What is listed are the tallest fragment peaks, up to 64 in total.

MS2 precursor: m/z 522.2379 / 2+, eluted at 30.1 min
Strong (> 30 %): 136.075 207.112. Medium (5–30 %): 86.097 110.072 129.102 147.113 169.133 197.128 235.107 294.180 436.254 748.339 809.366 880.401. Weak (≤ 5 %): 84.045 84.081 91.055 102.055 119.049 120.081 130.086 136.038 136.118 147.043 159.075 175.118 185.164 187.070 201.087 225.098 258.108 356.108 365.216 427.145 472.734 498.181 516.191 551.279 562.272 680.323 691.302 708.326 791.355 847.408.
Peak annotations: 147.113 y1, 294.180 y2, 365.216 y3, 436.254 y4, 551.279 y5, 680.323 y6, 809.366 y7, 880.401 y8, 235.107 b2, 129.102 y1-H2O, 130.086 y1-NH3, 791.355 y7-H2O, 207.112 a2, 159.075 int(DA-CO), 187.070 int(DA), 201.087 int(AE), 258.108 int(DAA), 84.045 Imm-E-H2O, 84.081 Imm-K-NH3, 102.055 Imm-E, 120.081 Imm-F, 136.075 Imm-Y
Suggested sequence: YAEEDAAFK (confidence 0.99)
Mods: none | Error: +0.5 ppm | Intensity explained: 75% | Bonds covered: 8 of 8 | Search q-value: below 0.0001 | Residues the ladder does not order: none

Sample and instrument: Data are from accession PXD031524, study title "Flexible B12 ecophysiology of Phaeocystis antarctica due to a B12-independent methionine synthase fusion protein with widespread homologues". The biological source of the sample is Phaeocystis antarctica. The study examines how the Antarctic haptophyte Phaeocystis antarctica responds to a matrix of iron and vitamin B12 conditions, testing whether it requires B12. Cultures were analysed by label-free shotgun proteomics with proteogenomics, which detected a B12-independent methionine synthase fusion protein (MetE-fusion). Enzyme: trypsin. Instrument: Q Exactive.